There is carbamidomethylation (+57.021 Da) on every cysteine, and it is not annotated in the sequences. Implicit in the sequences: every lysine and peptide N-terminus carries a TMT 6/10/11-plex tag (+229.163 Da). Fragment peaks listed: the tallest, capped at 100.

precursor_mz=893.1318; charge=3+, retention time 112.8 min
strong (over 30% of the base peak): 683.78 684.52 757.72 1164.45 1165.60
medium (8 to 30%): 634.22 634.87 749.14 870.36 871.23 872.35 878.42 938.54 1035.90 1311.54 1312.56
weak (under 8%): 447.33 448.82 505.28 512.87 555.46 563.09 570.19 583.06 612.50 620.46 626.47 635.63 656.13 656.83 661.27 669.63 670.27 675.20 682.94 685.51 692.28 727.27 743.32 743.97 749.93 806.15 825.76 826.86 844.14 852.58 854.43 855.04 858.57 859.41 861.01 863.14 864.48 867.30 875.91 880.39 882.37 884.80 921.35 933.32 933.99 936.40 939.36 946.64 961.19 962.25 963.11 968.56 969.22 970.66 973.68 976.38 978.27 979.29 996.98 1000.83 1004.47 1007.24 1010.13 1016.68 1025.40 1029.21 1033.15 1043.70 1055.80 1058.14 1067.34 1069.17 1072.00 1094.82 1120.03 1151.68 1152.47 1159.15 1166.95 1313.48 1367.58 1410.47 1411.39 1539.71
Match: ILVHGFQNEVFPEPMFTWTR (near certain)
PTMs: only the fixed ones
Calculated monoisotopic mass: 2676.3726 Da
Precursor error: +0.4 ppm
Share of listed intensity explained: 45%
Backbone bonds with an ion: 7 of 19
Protein match: Immunoglobulin superfamily member 21 (Igsf21, Q7TNR6)
Position in protein: 361-380
Precursor neutral mass: 2676.374 Da
Order taken from the database: I1-V3, H4-N8, P14-R20
Annotation:
757.72: b(11)++
683.78: b(10)++
1164.45: y(9)
1165.60: y(9) M+1
634.22: b(9)++
1311.54: y(10)
938.54: y(7)
870.36: b(13)++
878.42: b(6)-H2O
939.36: y(7) M+1
555.46: b(3)
1539.71: y(12)
1067.34: y(8)

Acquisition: In terms of species, the sample is from Mus musculus. Digestion protease: trypsin. Peptides were fragmented with CID. MS2 resolution: low (0.5 m/z tolerance).